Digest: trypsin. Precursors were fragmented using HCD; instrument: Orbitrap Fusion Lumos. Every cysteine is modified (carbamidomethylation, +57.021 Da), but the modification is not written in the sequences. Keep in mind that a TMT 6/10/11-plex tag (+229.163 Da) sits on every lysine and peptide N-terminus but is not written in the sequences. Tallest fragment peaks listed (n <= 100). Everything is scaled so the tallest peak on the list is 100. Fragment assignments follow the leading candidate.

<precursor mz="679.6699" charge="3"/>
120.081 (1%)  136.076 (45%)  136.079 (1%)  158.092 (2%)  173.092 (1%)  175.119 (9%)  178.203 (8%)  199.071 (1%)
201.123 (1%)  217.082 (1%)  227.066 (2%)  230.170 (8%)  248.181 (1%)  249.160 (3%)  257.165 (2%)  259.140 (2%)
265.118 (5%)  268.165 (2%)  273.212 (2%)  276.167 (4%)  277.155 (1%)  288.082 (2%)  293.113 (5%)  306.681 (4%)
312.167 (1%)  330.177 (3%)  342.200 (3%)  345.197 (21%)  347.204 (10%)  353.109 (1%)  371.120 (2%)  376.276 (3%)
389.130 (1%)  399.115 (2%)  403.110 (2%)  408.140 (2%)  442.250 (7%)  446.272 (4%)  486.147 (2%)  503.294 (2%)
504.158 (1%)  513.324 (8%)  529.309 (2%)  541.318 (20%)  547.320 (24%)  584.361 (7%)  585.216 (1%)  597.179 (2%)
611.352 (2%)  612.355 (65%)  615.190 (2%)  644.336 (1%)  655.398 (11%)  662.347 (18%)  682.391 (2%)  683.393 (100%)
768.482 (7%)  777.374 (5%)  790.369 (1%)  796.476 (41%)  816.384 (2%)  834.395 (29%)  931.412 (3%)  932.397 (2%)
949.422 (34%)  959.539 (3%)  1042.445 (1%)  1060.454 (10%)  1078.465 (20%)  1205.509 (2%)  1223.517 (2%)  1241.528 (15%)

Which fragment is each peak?
136.08 is imm. Y; 158.09 is y1-NH3; 173.09 is AT internal; 175.12 is y1; 199.07 is DT-H2O internal; 201.12 is TV internal; 217.08 is DT internal; 230.17 is intact tag; 249.16 is LY-CO internal; 259.14 is y2-NH3; 265.12 is YE-CO internal; 268.17 is PVA internal; 276.17 is y2; 277.16 is LY internal; 288.08 is DGD internal; 293.11 is YE internal; 330.18 is y3-NH3; 345.20 is b1; 347.20 is y3; 389.13 is GDDT internal; 403.11 is DGDD internal; 408.14 is YED internal; 442.25 is b2; 446.27 is y4; 513.32 is a3; 529.31 is y5-H2O; 541.32 is b3; 547.32 is y5; 584.36 is a4; 612.36 is b4; 644.34 is y6-H2O; 655.40 is a5; 662.35 is y6; 683.39 is b5; 768.48 is a6; 777.37 is y7; 796.48 is b6; 816.38 is y8-H2O; 834.40 is y8; 931.41 is y9-H2O; 932.40 is y9-NH3; 949.42 is y9; 959.54 is b7; 1060.45 is y10-H2O; 1078.47 is y10; 1223.52 is y11-H2O; 1241.53 is y11

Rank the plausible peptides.
DPVAALYEDGDDTVATR
Conf.: secure, 99%

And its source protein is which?
Phosphatidylcholine-sterol acyltransferase (Lcat, P16301), residues 359 to 375.

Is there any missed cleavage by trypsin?
No site was missed.

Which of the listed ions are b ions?
b1, b2, b3, b4, b5, b6 and b7.